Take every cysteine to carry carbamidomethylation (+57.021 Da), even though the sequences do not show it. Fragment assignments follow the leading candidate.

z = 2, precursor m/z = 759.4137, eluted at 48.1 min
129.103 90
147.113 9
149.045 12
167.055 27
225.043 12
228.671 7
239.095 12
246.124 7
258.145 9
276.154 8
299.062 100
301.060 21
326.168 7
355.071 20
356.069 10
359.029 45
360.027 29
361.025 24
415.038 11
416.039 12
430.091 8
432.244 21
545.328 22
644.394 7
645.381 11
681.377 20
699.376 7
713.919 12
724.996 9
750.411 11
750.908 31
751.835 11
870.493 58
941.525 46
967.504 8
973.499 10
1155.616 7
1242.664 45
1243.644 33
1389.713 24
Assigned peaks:
147.113 y1 +K
276.154 y2 +E
432.244 y4 +GV
545.328 y5 +L
644.394 y6 +V
870.493 y8 +PE
941.525 y9 +A
1155.616 y11 +DV
1389.713 y13 +FS
973.499 b9
1242.664 b12 +LGV
129.103 y1-H2O
258.145 y2-H2O
750.411 precursor-H2O^2+
750.908 precursor-NH3^2+
326.168 int(PEV)
Best match: KFSDVAPEVLGVEK [near certain]
Mods: none
Chemical formula: C69H112N16O22
Calculated monoisotopic mass: 1516.8137 Da
Error: -0.6 ppm
Cleavages seen: 9 of 13
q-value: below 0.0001
Protein: nitrate reductase (quinone) (narG, Q577B4)
Residues the ladder does not order: F2-S3, D4-V5, P7-E8, G11-V12

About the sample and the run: Species: Brucella abortus. Sample conditions: strain: 104-M; material: cells. The enzyme used for digestion was trypsin. The peptides were measured on Q Exactive.